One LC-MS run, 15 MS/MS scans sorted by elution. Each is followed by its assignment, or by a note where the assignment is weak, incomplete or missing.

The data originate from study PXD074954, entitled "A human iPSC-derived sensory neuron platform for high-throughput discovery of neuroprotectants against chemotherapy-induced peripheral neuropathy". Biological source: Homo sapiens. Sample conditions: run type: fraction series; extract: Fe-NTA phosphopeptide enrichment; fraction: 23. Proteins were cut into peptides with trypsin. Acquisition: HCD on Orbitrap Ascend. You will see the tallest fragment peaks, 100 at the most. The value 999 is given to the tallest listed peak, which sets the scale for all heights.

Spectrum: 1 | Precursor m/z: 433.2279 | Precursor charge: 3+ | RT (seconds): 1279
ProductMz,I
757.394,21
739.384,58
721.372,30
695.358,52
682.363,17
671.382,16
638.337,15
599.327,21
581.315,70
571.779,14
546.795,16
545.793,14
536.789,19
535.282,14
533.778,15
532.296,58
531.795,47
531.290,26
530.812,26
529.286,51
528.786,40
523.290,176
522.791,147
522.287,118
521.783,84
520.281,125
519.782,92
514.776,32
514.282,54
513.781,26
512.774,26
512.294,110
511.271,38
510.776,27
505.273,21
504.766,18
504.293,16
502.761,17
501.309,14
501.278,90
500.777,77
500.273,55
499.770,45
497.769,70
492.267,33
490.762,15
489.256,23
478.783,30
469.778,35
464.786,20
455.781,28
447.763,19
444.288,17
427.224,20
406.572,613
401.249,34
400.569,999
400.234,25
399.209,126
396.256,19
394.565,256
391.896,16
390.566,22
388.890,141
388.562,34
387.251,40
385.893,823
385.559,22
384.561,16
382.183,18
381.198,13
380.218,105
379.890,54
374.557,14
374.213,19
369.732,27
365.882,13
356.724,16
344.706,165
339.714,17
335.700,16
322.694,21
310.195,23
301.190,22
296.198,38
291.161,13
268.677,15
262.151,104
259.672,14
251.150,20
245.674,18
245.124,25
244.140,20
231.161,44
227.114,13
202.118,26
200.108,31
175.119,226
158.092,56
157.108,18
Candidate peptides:
1) (+304.21)-RGTS(+79.97)LHSR, 85%
2) (+304.21)-RGT(+79.97)SLHSR, 15%
The peaks do not settle the modification site.
Monoisotopic mass: 1296.6624 Da; Cleavages seen: 7 of 7
Ion assignments for the leading candidate: 175.119 y1, 262.151 y2, 399.209 y3, 200.108 y3^2, 512.294 y4, 231.161 b1^2, 259.672 b2^2, 310.195 b3^2, 157.108 y1-H2O, 158.092 y1-NH3, 244.140 y2-H2O, 245.124 y2-NH3, 381.198 y3-H2O, 382.183 y3-NH3, 581.315 y5-H3PO4, 291.161 y5-H3PO4^2, 682.363 y6-H3PO4, 739.384 y7-H3PO4, 501.309 b2-NH3, 301.190 b3-H2O^2, 344.706 b4-H3PO4^2, 401.249 b5-H3PO4^2, 469.778 b6-H3PO4^2, 400.569 parent-H3PO4^3, 427.224 parent-H2O^3

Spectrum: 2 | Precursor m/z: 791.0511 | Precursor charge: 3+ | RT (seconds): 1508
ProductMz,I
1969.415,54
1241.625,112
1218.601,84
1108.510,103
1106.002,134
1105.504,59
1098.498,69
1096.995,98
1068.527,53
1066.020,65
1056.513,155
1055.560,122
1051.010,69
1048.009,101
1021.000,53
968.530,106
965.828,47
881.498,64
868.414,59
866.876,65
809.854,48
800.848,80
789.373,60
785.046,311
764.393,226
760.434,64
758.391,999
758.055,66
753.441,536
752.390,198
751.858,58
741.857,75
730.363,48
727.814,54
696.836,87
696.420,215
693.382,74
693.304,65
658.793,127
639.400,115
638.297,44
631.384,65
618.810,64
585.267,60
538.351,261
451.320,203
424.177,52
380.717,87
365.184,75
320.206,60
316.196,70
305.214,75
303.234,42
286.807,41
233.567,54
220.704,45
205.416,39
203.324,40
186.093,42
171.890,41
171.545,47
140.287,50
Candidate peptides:
1) (+304.21)-TRS(+79.97)EGGGTGESSQGGTSK(+304.21), 60%
2) (+304.21)-T(+79.97)RSEGGGTGESSQGGTSK(+304.21), 40%
The peaks do not settle the modification site.
Ion assignments for the leading candidate: 451.320 y1, 538.351 y2, 639.400 y3, 320.206 y3^2, 696.420 y4, 753.441 y5, 881.498 y6, 968.530 y7, 1055.560 y8, 1241.625 y10, 365.184 b3^2, 658.793 b10^2, 809.854 b13^2, 866.876 b15^2, 631.384 b3-H3PO4, 316.196 b3-H3PO4^2, 760.434 b4-H3PO4, 380.717 b4-H3PO4^2, 585.267 b9-H2O^2, 1218.601 b10-H3PO4, 693.304 b11-H2O^2, 696.836 b12-H3PO4^2, 800.848 b13-H2O^2, 789.373 b14-H3PO4^2, 868.414 b16-H3PO4^2, 758.391 parent-H3PO4^3, 785.046 parent-H2O^3, 305.214 whole tag

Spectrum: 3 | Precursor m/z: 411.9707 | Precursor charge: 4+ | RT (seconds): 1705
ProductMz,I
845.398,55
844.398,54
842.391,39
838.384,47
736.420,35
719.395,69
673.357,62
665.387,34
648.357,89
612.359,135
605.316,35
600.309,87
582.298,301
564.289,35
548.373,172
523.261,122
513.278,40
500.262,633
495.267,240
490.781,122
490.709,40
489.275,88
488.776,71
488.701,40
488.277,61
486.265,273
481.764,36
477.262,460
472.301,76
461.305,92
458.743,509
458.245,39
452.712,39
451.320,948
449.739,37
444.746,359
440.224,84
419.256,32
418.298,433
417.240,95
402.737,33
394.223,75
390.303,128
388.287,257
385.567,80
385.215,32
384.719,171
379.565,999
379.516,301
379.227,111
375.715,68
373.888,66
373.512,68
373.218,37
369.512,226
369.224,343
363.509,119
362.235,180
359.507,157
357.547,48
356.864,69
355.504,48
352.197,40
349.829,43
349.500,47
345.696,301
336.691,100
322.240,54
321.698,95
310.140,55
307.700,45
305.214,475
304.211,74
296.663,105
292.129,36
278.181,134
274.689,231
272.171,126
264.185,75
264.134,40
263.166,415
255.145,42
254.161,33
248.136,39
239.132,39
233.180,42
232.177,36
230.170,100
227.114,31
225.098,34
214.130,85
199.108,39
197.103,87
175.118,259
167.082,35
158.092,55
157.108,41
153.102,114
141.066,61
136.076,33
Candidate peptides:
1) (+304.21)-GDGRPET(+79.97)PK(+304.21), 99%
Monoisotopic mass: 1643.8529 Da; Cleavages seen: 7 of 8
Ion assignments: 451.320 y1, 548.373 y2, 274.689 y2^2, 362.235 b1, 477.262 b2, 345.696 b4^2, 394.223 b5^2, 458.743 b6^2, 673.357 b4-NH3, 336.691 b4-H2O^2, 385.215 b5-H2O^2, 449.739 b6-H2O^2, 500.262 b7-H3PO4^2, 440.224 internal-GRPE, 305.214 whole tag

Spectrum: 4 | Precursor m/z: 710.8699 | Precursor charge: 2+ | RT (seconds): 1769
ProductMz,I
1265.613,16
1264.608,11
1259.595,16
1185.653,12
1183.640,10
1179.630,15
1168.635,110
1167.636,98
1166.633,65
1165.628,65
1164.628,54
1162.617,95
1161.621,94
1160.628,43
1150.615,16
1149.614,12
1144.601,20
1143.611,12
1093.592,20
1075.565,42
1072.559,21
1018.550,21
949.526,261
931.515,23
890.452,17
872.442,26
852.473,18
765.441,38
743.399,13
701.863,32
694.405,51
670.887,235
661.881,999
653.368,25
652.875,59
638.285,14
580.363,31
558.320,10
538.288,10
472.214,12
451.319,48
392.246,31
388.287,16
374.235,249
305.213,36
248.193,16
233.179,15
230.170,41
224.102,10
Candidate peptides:
1) (+304.21)-S(+79.97)PSANEK(+304.21), 99%
Monoisotopic mass: 1419.7256 Da; Cleavages seen: 6 of 6
Ion assignments: 451.319 y1, 580.363 y2, 694.405 y3, 765.441 y4, 852.473 y5, 949.526 y6, 472.214 b1, 931.515 y6-H2O, 558.320 b3-H3PO4, 638.285 b3-H2O, 743.399 b5-H3PO4, 872.442 b6-H3PO4, 661.881 parent-H3PO4^2, 701.863 parent-H2O^2, 305.213 whole tag

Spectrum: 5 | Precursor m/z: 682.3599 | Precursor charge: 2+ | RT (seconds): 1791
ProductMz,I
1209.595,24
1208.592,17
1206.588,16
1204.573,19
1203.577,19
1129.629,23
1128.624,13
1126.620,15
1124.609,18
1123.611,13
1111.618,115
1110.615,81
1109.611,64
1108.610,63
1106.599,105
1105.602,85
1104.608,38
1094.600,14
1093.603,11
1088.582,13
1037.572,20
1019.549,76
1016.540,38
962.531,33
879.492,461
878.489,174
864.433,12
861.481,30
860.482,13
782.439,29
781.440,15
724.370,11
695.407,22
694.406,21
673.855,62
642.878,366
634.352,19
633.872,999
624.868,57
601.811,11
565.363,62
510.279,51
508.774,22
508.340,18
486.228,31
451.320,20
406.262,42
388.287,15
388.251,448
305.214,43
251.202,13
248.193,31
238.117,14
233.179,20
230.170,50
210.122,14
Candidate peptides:
1) (+304.21)-T(+79.97)PSEGGK(+304.21), 90%
Monoisotopic mass: 1362.7041 Da; Cleavages seen: 6 of 6
Ion assignments: 451.320 y1, 508.340 y2, 565.363 y3, 694.406 y4, 781.440 y5, 878.489 y6, 486.228 b1, 860.482 y6-H2O, 305.214 whole tag

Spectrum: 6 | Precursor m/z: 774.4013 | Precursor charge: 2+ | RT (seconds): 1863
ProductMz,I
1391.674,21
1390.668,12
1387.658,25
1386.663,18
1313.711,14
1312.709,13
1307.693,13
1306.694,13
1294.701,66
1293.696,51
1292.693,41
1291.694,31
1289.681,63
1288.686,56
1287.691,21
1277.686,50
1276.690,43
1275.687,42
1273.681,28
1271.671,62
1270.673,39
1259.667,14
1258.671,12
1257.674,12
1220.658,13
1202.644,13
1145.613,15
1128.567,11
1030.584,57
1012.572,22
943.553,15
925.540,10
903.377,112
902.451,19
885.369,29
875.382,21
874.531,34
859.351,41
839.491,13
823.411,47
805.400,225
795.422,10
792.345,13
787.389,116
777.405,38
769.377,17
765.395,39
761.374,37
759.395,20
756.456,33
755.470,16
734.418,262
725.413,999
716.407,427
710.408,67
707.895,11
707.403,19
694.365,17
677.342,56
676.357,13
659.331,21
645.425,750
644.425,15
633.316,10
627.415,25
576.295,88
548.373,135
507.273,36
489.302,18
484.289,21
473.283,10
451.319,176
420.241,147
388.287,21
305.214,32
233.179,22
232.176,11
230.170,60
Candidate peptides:
1) (+304.21)-DSS(+79.97)TQPPK(+304.21), 98%
Monoisotopic mass: 1546.7889 Da; Cleavages seen: 6 of 7
Ion assignments: 451.319 y1, 548.373 y2, 645.425 y3, 874.531 y5, 1128.567 y7, 420.241 b1, 507.273 b2, 903.377 b5, 627.415 y3-H2O, 755.470 y4-H2O, 756.456 y4-NH3, 943.553 y6-H3PO4, 1030.584 y7-H3PO4, 576.295 b3-H3PO4, 677.342 b4-H3PO4, 805.400 b5-H3PO4, 885.369 b5-H2O, 902.451 b6-H3PO4, 875.382 a5, 725.413 parent-H3PO4^2, 765.395 parent-H2O^2, 305.214 whole tag

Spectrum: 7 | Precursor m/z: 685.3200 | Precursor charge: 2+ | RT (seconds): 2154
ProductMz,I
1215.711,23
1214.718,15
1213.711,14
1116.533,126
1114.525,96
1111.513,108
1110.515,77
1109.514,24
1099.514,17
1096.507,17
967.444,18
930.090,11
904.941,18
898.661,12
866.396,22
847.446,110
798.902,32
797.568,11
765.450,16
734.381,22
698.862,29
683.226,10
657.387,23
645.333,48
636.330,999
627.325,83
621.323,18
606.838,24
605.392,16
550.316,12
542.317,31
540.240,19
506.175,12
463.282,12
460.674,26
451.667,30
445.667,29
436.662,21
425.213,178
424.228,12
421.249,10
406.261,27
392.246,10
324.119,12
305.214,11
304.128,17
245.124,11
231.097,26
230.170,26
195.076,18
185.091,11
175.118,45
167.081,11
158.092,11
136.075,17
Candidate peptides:
1) (+304.21)-TGSLS(+79.97)DYSR, 98%
Monoisotopic mass: 1368.6247 Da; Cleavages seen: 6 of 8
Ion assignments: 175.118 y1, 425.213 y3, 540.240 y4, 406.261 b1, 463.282 b2, 550.316 b3, 158.092 y1-NH3, 245.124 y2-NH3, 445.667 y7-NH3^2, 866.396 y8-H3PO4, 847.446 b6-H3PO4, 636.330 parent-H3PO4^2, 136.075 immonium Y, 305.214 whole tag

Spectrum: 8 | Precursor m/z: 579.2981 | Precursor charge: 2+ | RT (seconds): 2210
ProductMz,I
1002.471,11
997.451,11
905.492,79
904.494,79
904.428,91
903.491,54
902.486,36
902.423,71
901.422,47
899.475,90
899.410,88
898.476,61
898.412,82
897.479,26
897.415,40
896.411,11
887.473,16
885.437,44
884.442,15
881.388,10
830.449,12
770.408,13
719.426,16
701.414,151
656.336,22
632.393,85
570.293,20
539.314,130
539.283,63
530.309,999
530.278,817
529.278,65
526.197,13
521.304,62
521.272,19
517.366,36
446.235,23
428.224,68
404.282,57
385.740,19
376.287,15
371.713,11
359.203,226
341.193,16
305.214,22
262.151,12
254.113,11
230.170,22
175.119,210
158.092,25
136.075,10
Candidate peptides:
1) (+304.21)-VLDS(+79.97)PSR, 99%
Monoisotopic mass: 1156.5814 Da; Cleavages seen: 6 of 6
Ion assignments: 175.119 y1, 262.151 y2, 359.203 y3, 526.197 y4, 404.282 b1, 517.366 b2, 632.393 b3, 158.092 y1-NH3, 341.193 y3-H2O, 428.224 y4-H3PO4, 656.336 y6-H3PO4, 701.414 b4-H3PO4, 376.287 a1, 530.309 parent-H3PO4^2, 570.293 parent-H2O^2, 305.214 whole tag

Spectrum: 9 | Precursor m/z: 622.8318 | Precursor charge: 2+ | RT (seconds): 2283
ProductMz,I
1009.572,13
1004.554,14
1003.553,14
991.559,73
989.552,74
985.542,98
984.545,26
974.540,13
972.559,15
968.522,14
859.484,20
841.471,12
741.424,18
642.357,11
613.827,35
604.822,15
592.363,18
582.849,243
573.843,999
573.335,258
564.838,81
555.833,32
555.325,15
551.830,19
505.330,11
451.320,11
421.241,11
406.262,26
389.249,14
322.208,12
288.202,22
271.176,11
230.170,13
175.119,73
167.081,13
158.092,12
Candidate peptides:
1) (+304.21)-TVS(+79.97)PSTIR, 80%
2) (+304.21)-TVSPS(+79.97)TIR, 15%
The peaks do not settle the modification site.
Ion assignments for the leading candidate: 175.119 y1, 288.202 y2, 389.249 y3, 573.335 y5, 406.262 b1, 505.330 b2, 158.092 y1-NH3, 271.176 y2-NH3, 555.325 y5-H2O, 642.357 y6-H3PO4, 741.424 y7-H3PO4, 859.484 b6-H3PO4, 972.559 b7-H3PO4, 573.843 parent-H3PO4^2, 613.827 parent-H2O^2

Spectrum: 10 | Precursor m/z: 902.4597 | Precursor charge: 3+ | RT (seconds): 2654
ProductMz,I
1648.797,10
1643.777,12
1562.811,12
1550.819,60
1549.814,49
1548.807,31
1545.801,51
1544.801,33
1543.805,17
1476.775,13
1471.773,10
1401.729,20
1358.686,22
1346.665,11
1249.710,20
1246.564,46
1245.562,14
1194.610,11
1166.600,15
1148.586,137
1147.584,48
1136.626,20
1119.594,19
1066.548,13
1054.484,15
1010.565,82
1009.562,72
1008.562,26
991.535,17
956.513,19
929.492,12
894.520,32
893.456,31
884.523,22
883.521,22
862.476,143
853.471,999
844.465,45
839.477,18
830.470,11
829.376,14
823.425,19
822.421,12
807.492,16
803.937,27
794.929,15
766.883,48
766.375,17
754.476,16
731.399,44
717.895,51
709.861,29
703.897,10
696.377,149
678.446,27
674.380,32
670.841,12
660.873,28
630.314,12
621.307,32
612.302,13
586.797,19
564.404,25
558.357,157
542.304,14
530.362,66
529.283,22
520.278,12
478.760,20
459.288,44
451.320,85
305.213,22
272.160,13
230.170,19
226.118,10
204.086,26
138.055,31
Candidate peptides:
1) (+304.21)-T(+79.97)ASQGPQTDSVIQNSENIK(+304.21), 65%
2) (+304.21)-TAS(+79.97)QGPQTDSVIQNSENIK(+304.21), 35%
The peaks do not settle the modification site.
Ion assignments for the leading candidate: 451.320 y1, 564.404 y2, 678.446 y3, 807.492 y4, 894.520 y5, 1008.562 y6, 1136.626 y7, 1249.710 y8, 1550.819 y11, 829.376 b5, 1054.484 b7, 991.535 y6-NH3, 1119.594 y7-NH3, 1066.548 y17-NH3^2, 459.288 b2-H3PO4, 674.380 b4-H3PO4, 731.399 b5-H3PO4, 956.513 b7-H3PO4, 1358.686 b11-H3PO4, 1471.773 b12-H3PO4, 305.213 whole tag

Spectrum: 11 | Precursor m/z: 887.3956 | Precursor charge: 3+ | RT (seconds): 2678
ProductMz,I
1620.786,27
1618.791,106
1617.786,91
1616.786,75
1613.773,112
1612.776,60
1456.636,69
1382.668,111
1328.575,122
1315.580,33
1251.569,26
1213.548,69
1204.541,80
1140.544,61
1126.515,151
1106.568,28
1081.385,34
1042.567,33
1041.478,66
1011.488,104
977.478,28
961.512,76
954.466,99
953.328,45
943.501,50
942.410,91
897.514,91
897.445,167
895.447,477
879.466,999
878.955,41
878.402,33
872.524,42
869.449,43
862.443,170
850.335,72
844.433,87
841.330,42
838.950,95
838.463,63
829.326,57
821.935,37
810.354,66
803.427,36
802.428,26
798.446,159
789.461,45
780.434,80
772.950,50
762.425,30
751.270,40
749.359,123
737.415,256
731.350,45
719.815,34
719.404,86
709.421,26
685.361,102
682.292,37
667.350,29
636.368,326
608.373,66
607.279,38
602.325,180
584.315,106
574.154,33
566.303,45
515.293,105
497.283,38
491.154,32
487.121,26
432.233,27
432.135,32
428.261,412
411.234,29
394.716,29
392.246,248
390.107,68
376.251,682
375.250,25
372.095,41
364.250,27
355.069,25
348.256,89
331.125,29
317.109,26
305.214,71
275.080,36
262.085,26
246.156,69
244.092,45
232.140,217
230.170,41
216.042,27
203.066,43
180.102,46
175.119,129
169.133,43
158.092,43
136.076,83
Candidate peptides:
1) (+304.21)-APYTC(+57.02)GGDSDQYVLM(+15.99)S(+79.97)SPVGR, 55%
2) (+304.21)-APYTC(+57.02)GGDSDQYVLM(+15.99)SS(+79.97)PVGR, 40%
The peaks do not settle the modification site.
Ion assignments for the leading candidate: 175.119 y1, 232.140 y2, 428.261 y4, 515.293 y5, 682.292 y6, 829.326 y7, 942.410 y8, 1041.478 y9, 1204.541 y10, 376.251 b1, 636.368 b3, 737.415 b4, 897.445 b5, 954.466 b6, 1011.488 b7, 1126.515 b8, 1213.548 b9, 1328.575 b10, 1456.636 b11, 158.092 y1-NH3, 411.234 y4-NH3, 497.283 y5-H2O, 584.315 y6-H3PO4, 731.350 y7-H3PO4, 844.433 y8-H3PO4, 943.501 y9-H3PO4, 977.478 y9-CH4SO, 1106.568 y10-H3PO4, 1140.544 y10-CH4SO, 1315.580 y11-NH3, 719.404 b4-H2O, 348.256 a1, 608.373 a3, 709.421 a4, 869.449 a5, 203.066 internal-DS, 244.092 internal-DQ, 262.085 internal-TC(+57.02), 275.080 internal-C(+57.02)GG, 317.109 internal-GGDS, 331.125 internal-SDQ, 390.107 internal-C(+57.02)GGD, 136.076 immonium Y, 305.214 whole tag

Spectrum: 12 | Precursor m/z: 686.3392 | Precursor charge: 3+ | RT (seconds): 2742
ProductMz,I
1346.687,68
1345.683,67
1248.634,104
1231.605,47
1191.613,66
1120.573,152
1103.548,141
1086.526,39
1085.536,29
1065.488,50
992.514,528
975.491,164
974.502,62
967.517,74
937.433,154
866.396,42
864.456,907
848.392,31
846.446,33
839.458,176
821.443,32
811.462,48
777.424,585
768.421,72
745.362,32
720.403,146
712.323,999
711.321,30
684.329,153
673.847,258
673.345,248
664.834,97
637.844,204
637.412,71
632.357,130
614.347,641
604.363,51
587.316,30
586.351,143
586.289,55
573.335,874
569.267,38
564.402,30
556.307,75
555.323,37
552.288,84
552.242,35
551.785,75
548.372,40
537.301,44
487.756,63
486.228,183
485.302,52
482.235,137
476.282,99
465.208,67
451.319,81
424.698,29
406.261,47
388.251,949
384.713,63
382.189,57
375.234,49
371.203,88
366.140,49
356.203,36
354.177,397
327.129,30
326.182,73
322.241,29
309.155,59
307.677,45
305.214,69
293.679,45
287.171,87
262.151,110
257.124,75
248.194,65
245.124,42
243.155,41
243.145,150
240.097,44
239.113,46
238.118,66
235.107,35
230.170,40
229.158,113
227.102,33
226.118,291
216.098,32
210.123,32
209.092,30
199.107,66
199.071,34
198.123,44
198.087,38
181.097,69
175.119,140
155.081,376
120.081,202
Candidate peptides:
1) (+304.21)-T(+79.97)PEPGAQQSGFPTLSR, 99%
Monoisotopic mass: 2055.9951 Da; Cleavages seen: 14 of 15
Ion assignments: 175.119 y1, 262.151 y2, 375.234 y3, 476.282 y4, 573.335 y5, 287.171 y5^2, 720.403 y6, 777.424 y7, 864.456 y8, 992.514 y9, 1120.573 y10, 1191.613 y11, 1248.634 y12, 1345.683 y13, 673.345 y13^2, 486.228 b1, 712.323 b3, 866.396 b5, 937.433 b6, 1065.488 b7, 245.124 y2-NH3, 555.323 y5-H2O, 556.307 y5-NH3, 846.446 y8-H2O, 974.502 y9-H2O, 975.491 y9-NH3, 487.756 y9-H2O^2, 1103.548 y10-NH3, 551.785 y10-H2O^2, 1231.605 y12-NH3, 664.834 y13-NH3^2, 485.302 b2-H3PO4, 614.347 b3-H3PO4, 768.421 b5-H3PO4, 848.392 b5-H2O, 839.458 b6-H3PO4, 967.517 b7-H3PO4, 684.329 a3, 155.081 internal-PG, 181.097 internal-PT-H2O, 198.087 internal-QS-H2O, 199.107 internal-PT, 209.092 internal-PE-H2O, 216.098 internal-QS, 226.118 internal-PGA, 227.102 internal-PE, 257.124 internal-QQ, 354.177 internal-PGAQ, 482.235 internal-PGAQQ, 569.267 internal-PGAQQS, 120.081 immonium F, 305.214 whole tag, 552.288 y10-H2O^2 iso1, 673.847 y13^2 iso1, 1346.687 y13 iso1

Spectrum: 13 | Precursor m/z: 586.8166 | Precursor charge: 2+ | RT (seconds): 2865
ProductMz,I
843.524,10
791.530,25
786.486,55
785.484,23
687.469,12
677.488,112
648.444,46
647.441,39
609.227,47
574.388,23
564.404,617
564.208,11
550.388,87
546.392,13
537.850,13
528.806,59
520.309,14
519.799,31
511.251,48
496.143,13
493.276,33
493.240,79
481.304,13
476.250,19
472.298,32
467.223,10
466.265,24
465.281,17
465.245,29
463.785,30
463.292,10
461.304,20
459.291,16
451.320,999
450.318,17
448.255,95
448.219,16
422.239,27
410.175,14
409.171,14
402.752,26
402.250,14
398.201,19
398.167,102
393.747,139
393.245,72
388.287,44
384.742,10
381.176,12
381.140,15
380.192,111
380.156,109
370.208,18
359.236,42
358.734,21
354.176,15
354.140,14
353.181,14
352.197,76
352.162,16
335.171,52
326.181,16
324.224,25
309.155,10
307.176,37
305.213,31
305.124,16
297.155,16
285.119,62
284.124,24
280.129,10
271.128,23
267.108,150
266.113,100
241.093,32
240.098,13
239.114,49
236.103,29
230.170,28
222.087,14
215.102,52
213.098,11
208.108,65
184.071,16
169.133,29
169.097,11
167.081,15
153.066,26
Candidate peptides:
1) (+42.01)-ATS(+79.97)NLLK(+304.21), 95%
Monoisotopic mass: 1171.6174 Da; Cleavages seen: 5 of 6
Ion assignments: 451.320 y1, 564.404 y2, 677.488 y3, 791.530 y4, 215.102 b2, 496.143 b4, 609.227 b5, 546.392 y2-H2O, 481.304 y6-H3PO4^2, 284.124 b3-H3PO4, 398.167 b4-H3PO4, 511.251 b5-H3PO4, 305.213 whole tag

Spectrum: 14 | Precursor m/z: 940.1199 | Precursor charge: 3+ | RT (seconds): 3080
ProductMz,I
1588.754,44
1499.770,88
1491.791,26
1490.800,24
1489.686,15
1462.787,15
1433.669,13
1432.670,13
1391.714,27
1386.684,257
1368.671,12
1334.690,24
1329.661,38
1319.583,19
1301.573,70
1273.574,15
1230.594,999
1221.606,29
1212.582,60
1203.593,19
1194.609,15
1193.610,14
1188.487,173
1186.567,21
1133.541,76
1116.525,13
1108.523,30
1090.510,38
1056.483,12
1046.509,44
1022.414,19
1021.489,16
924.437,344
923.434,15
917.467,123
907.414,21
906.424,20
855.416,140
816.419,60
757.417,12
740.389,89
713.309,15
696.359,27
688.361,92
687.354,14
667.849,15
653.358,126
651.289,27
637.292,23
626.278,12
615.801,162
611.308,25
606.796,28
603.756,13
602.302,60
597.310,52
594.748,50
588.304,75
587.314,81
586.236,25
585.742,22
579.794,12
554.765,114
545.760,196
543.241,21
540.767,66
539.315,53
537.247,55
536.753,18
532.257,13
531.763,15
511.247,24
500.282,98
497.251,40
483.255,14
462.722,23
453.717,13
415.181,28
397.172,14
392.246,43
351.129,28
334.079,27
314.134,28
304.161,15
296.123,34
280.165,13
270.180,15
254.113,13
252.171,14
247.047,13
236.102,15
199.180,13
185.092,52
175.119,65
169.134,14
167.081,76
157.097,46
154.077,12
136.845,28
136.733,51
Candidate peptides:
1) (+304.21)-SFNSDS(+79.97)PSIIGVPSETQTSPVER, 99%
Monoisotopic mass: 2817.3394 Da; Cleavages seen: 19 of 22
Ion assignments: 175.119 y1, 304.161 y2, 500.282 y4, 587.314 y5, 688.361 y6, 816.419 y7, 917.467 y8, 1046.509 y9, 1133.541 y10, 1230.594 y11, 615.801 y11^2, 1329.661 y12, 1386.684 y13, 1499.770 y14, 392.246 b1, 539.315 b2, 653.358 b3, 740.389 b4, 855.416 b5, 1022.414 b6, 1319.583 b9, 1432.670 b10, 1489.686 b11, 1588.754 b12, 483.255 y4-NH3, 1116.525 y10-NH3, 1212.582 y11-H2O, 606.796 y11-H2O^2, 1368.671 y13-H2O, 924.437 b6-H3PO4, 1021.489 b7-H3PO4, 1108.523 b8-H3PO4, 1188.487 b8-H2O, 1221.606 b9-H3PO4, 1301.573 b9-H2O, 1334.690 b10-H3PO4, 1391.714 b11-H3PO4, 157.097 internal-GV, 167.081 internal-PS-H2O, 185.092 internal-PS, 270.180 internal-IGV, 296.123 internal-PSE-H2O, 314.134 internal-PSE, 415.181 internal-PSET, 543.241 internal-PSETQ, 1433.669 b10 iso1

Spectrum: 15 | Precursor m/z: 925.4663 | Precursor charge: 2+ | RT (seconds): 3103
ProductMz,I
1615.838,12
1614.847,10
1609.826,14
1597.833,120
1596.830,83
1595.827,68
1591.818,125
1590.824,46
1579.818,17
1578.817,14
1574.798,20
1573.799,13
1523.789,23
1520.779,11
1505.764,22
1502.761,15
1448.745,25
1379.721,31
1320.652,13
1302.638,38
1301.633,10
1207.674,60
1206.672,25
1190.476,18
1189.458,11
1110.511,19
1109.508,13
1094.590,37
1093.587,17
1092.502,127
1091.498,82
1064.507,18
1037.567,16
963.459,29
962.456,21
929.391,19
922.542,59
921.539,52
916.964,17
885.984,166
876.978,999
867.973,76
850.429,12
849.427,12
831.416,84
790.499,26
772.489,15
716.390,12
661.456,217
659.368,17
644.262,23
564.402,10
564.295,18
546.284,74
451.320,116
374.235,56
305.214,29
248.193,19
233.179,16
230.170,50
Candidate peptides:
1) (+304.21)-S(+79.97)GDLGDMEPLK(+304.21), 99%
Monoisotopic mass: 1848.9190 Da; Cleavages seen: 7 of 10
Ion assignments: 451.320 y1, 564.402 y2, 661.456 y3, 790.499 y4, 921.539 y5, 1093.587 y7, 1206.672 y8, 644.262 b3, 929.391 b6, 772.489 y4-H2O, 546.284 b3-H3PO4, 659.368 b4-H3PO4, 716.390 b5-H3PO4, 831.416 b6-H3PO4, 962.456 b7-H3PO4, 1091.498 b8-H3PO4, 1301.633 b10-H3PO4, 305.214 whole tag, 922.542 y5 iso1